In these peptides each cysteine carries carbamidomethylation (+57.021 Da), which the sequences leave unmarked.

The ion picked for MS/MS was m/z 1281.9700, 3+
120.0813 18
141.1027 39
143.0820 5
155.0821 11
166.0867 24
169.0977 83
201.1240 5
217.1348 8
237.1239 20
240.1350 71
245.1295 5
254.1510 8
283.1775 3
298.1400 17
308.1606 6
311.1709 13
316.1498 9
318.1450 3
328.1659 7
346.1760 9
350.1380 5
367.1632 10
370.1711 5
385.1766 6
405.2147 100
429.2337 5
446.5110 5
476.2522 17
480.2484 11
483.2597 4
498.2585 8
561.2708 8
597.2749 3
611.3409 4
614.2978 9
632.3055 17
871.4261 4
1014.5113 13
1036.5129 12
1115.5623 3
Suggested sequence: DSILSLYGTGTIQQQSTPGVFMGPTN(deam)IPFTSQAPAAF, probability 20%; or DSILSLYGTGTIQQQ(deam)STPGVFMGPTNIPFTSQAPAAF, probability 10%; or DSILSLYGTGTIQQ(deam)QSTPGVFMGPTNIPFTSQAPAAF, probability 10%; or DSILSLYGTGTIQ(deam)QQSTPGVFMGPTNIPFTSQAPAAF, probability 10%
The site of the modification is ambiguous.
Ions assigned (top candidate):
  166.09 y1
  237.12 y2
  308.16 y3
  405.21 y4
  476.25 y5
  1036.51 y10
  316.15 b3
  429.23 b4
  298.14 b3-H2O
  498.26 b5-H2O
  611.34 b6-H2O
  240.14 internal APA
  254.15 internal PGV
  311.17 internal APAA
  328.17 internal PFT-H2O
  346.18 internal PFT
  561.27 internal PFTSQ
  632.31 internal PFTSQA
  120.08 F immonium

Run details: The specimen is from Homo sapiens. Ion dissociation was performed by HCD.